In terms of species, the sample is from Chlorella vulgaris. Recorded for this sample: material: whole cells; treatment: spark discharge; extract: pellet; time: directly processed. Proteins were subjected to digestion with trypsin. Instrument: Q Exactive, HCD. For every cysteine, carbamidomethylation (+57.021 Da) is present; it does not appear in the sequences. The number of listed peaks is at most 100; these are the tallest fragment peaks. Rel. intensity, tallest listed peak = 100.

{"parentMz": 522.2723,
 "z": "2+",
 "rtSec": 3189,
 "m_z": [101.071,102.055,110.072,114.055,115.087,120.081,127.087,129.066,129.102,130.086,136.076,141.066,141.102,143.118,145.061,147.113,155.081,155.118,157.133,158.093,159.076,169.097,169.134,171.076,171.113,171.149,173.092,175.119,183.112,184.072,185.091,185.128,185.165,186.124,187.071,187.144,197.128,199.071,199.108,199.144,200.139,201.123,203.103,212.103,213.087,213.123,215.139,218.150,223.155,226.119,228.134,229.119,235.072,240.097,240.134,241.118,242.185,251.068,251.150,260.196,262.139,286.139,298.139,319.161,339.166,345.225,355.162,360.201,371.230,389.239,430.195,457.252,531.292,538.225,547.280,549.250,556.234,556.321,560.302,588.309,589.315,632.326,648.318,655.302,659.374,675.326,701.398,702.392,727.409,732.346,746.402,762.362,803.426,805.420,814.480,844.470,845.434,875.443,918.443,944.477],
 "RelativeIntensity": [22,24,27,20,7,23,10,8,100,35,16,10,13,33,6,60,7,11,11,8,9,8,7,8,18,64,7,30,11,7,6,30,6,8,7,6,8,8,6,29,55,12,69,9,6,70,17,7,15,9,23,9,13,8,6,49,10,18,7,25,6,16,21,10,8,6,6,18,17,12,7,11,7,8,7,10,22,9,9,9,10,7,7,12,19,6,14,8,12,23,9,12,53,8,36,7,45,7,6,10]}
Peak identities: 129.102 (y1-18), 213.123 (a2), 147.113 (y1), 803.426 (y8), 241.118 (b2), 130.086 (y1-17), 260.196 (y2), 102.055 (immonium E), 556.234 (b6), 298.139 (b3), 659.374 (y6), 371.230 (y3-18), 389.239 (y3), 655.302 (b7), 242.185 (y2-18), 746.402 (y7), 538.225 (b6-18), 918.443 (y9)
Possible sequences:
  (+26.02)-VDGSGNVELK	0.85
  anything else	0.15
Theoretical neutral mass: 1042.5295 Da | Bond coverage: 8 of 9 | Organism: Chlorella vulgaris | Observed mass: 1042.530 Da